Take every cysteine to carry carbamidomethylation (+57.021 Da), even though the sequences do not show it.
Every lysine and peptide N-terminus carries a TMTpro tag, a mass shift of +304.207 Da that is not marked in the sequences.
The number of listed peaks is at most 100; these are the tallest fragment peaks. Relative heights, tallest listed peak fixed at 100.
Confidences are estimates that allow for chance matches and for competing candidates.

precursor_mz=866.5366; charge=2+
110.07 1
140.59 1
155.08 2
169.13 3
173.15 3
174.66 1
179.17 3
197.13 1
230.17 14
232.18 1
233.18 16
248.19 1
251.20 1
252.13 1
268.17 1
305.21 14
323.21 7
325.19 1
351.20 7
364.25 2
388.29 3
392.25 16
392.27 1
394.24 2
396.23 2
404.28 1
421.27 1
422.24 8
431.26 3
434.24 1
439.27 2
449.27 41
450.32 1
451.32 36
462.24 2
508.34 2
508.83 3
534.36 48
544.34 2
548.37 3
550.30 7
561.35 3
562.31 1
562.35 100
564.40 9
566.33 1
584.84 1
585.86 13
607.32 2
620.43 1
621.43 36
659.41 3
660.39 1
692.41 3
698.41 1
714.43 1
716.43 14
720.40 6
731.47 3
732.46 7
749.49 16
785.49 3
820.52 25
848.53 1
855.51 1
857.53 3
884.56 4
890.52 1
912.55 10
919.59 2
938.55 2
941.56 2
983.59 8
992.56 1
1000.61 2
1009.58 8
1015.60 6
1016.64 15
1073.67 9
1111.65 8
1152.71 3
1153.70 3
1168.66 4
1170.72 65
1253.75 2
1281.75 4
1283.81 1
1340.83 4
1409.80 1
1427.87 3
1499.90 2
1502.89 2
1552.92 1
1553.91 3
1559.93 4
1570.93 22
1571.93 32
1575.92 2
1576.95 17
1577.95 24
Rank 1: SGLPGPVAQGLK
Confidence: 99%
Chemical formula: C66[13C]14H136N16[15N]4O21; Monoisotopic mass: 1731.0540 Da; Cleavages seen: 11 of 11; Protein match: Importin-9 (IPO9, Q96P70); Residues: 11-22; Neutral mass: 1731.059 Da; Order not fixed by the main ion series: none
Ion assignments:
- int(PG), 155.08
- int(PV-CO), 169.13
- int(PV), 197.13
- int(PGP), 252.13
- int(GLP), 268.17
- cleaved tag, 305.21
- int(GLPG), 325.19
- int(PGPV), 351.20
- a1+, 364.25
- b1+, 392.25
- int(PVAQ), 396.23
- a2+, 421.27
- int(PGPVA), 422.24
- b2-H2O+, 431.26
- b2+, 449.27
- y1+, 451.32
- y7++, 508.83
- a3+, 534.36
- b3-H2O+, 544.34
- int(PGPVAQ), 550.30
- b3+, 562.35
- y2+, 564.40
- int(PVAQGL), 566.33
- y9++, 585.86
- y3+, 621.43
- b4+, 659.41
- b5-H2O+, 698.41
- b5+, 716.43
- y4-H2O+, 731.47
- y4-NH3+, 732.46
- y4+, 749.49
- y5+, 820.52
- parent-H2O++, 857.53
- a7+, 884.56
- b7+, 912.55
- y6+, 919.59
- b8+, 983.59
- y7+, 1016.64
- y8+, 1073.67
- b9+, 1111.65
- y9-NH3+, 1153.70
- b10+, 1168.66
- y9+, 1170.72
- a11+, 1253.75
- b11+, 1281.75
- y10+, 1283.81
- y11+, 1340.83

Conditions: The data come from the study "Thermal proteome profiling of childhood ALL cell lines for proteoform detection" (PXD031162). The sample under study is from Homo sapiens. Conditions of this sample: material: cells; health: childhood B cell precursor acute lymphoblastic leukemia; extract: soluble protein after heat treatment; fraction: 57. Protein cleavage by trypsin. Fragment spectra were generated by HCD and measured on Q Exactive HF.